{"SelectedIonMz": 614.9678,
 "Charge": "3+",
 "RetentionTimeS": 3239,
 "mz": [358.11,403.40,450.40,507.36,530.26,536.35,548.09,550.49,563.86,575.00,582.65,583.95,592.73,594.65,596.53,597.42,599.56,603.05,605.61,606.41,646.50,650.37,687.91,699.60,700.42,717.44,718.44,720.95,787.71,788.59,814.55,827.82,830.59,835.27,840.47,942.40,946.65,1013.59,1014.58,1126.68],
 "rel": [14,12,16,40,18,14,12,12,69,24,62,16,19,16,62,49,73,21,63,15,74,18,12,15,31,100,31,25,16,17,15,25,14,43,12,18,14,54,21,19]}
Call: TPPFSPAEDAIANEEVR, probability 99%
PTMs: none
Molecular formula: C80H123N21O29
Calculated mass: 1841.8796 Da
Explained intensity: 51%
Bond coverage: 7 of 16
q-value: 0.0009
From protein: Aspartate--tRNA(Asp/Asn) ligase (aspS, A0A4V1L6C2)
Measured neutral mass: 1841.882 Da
Peak annotations:
| m/z | ion |
|---|---|
| 403.40 | y3+ |
| 507.36 | b10++ |
| 530.26 | b5+ |
| 563.86 | b11++ |
| 599.56 | b12++ |
| 646.50 | y5+ |
| 717.44 | y6+ |
| 718.44 | y6+ isotope |
| 720.95 | b14++ |
| 830.59 | y7+ |
| 835.27 | b16++ |
| 942.40 | b9+ |
| 1013.59 | b10+ |
| 1014.58 | b10+ isotope |
| 1126.68 | b11+ |

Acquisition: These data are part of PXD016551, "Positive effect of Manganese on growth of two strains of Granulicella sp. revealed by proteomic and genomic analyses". Derived from Granulicella sp. Sample details: strain: WH15; genome: CP042596; material: cells (cytosolic protein extract); time: day 4 of growth; medium: PSYL5 medium. Protein cleavage by trypsin. Mass spectrometer LTQ Orbitrap Velos, fragmentation CID. Fragments were measured at unit resolution, so match them within 0.5 m/z.